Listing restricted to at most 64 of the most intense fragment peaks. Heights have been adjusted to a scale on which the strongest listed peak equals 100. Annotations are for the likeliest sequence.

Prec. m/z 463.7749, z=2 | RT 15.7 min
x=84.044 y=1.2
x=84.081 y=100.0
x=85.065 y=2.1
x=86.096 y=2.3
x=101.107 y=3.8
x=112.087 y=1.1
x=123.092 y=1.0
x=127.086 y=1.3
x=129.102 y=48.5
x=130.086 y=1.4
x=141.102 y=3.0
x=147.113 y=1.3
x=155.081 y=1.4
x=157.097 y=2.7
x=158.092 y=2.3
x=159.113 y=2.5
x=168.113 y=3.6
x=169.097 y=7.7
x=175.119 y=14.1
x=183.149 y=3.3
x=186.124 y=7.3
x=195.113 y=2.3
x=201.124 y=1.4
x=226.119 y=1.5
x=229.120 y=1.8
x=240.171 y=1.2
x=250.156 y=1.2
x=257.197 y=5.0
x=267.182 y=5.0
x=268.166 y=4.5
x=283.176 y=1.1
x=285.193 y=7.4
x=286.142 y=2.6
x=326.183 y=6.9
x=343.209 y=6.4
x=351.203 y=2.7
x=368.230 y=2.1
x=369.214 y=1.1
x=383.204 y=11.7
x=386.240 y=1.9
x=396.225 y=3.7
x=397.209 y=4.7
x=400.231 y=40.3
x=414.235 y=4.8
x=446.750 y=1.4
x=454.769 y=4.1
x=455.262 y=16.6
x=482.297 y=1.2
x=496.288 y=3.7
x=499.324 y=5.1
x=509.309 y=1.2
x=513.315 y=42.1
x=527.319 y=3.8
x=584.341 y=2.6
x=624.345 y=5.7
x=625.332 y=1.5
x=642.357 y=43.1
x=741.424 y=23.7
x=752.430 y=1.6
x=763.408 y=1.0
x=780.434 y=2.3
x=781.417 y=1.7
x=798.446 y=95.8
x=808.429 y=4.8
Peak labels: Imm-E-H2O 84.044 | Imm-K-NH3 84.081 | Imm-L/I 86.096 | a1 101.107 | Imm-R-NH3 112.087 | int(GP-CO) 127.086 | int(GV-CO) 129.102 | int(GP) 155.081 | int(GV) 157.097 | y1-NH3 158.092 | b2-H2O 168.113 | b2-NH3 169.097 | y1 175.119 | b2 186.124 | int(VE-CO) 201.124 | int(GPA) 226.119 | int(VE) 229.120 | a3 257.197 | b3-H2O 267.182 | b3-NH3 268.166 | b3 285.193 | int(GVE) 286.142 | y3-NH3 326.183 | y3 343.209 | y4-NH3 383.204 | a4 386.240 | b4-H2O 396.225 | b4-NH3 397.209 | y4 400.231 | b4 414.235 | prec-H2O^2 454.769 | prec-NH3^2 455.262 | y5-NH3 496.288 | a5 499.324 | b5-H2O 509.309 | y5 513.315 | b5 527.319 | b6 584.341 | y6-H2O 624.345 | y6-NH3 625.332 | y6 642.357 | y7 741.424 | b8 752.430 | y8-H2O 780.434 | y8-NH3 781.417 | y8 798.446
Ranked matches:
#1 KGVEIGPAR: 99%
PTMs: none
Error: +0.8 ppm
Share of listed intensity explained: 94%
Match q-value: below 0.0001
Source protein: Outer envelope protein 80 (KIW84_057916, A0A9D4X4X6)
Protein positions: 565-573
Residues whose order the peaks leave open: P7-A8

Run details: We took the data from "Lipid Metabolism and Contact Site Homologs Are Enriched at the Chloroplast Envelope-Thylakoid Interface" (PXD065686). Taxonomy: Lathyrus oleraceus. The sample: material: chloroplast membrane fraction; extract: sucrose gradient membrane fraction, in-gel tryptic digest. Digested with trypsin. MS/MS acquired on Orbitrap Eclipse.